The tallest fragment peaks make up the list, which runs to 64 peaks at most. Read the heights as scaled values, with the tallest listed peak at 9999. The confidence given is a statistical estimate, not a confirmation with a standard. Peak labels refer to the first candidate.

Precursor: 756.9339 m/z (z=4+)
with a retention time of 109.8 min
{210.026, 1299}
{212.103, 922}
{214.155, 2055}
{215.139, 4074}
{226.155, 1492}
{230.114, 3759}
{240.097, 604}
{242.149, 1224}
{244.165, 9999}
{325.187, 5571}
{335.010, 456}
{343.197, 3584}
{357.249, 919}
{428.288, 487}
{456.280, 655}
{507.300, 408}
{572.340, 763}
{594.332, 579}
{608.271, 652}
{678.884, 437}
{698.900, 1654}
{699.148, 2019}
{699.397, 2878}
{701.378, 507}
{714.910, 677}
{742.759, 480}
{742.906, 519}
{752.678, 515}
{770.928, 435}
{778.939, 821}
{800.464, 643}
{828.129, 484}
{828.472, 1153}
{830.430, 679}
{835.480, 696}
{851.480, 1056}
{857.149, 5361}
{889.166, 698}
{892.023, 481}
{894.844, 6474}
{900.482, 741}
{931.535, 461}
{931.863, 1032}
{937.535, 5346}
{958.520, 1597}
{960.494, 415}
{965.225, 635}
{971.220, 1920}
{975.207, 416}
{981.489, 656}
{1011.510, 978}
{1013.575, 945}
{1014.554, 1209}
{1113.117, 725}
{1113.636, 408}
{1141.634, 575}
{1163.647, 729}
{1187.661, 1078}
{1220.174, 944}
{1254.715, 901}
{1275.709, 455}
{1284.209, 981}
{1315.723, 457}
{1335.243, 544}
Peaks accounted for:
mz,ion
244.17,y2
357.25,y3
572.34,y5
701.38,y6
830.43,y7
958.52,y8
1187.66,y10
594.33,y10²⁺
1315.72,y11
714.91,y12²⁺
778.94,y13²⁺
835.48,y14²⁺
892.02,y15²⁺
1113.12,y19²⁺
828.13,y21³⁺
857.15,y22³⁺
894.84,y23³⁺
937.54,y24³⁺
971.22,y25³⁺
215.14,b2
343.20,b3
456.28,b4
800.46,b7
226.16,y2-H2O
325.19,b3-H2O
428.29,a4
752.68,precursor-NH3⁴⁺
212.10,int TQ-H2O
214.16,int QI-CO
230.11,int TQ
242.15,int QI
Peptide candidates:
1) ITQISTRPPTFLLQLQTKKEESQLPK - very high
PTMs: none; Precursor mass error: +1.5 ppm; Bond coverage: 18 of 25; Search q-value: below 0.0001; Source protein: GTP-binding protein-like protein (LtaPh_2602600, A0A640KJ98); Position in protein: 544-569; Species: Leishmania tarentolae; Neutral mass: 3023.706 Da

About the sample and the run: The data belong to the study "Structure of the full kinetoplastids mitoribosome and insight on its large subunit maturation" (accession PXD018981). The study's record names Leishmania tarentolae and Trypanosoma cruzi cruzi. Cleavage enzyme: trypsin. The peptide ions were fragmented by HCD; the mass spectrometer was Q Exactive.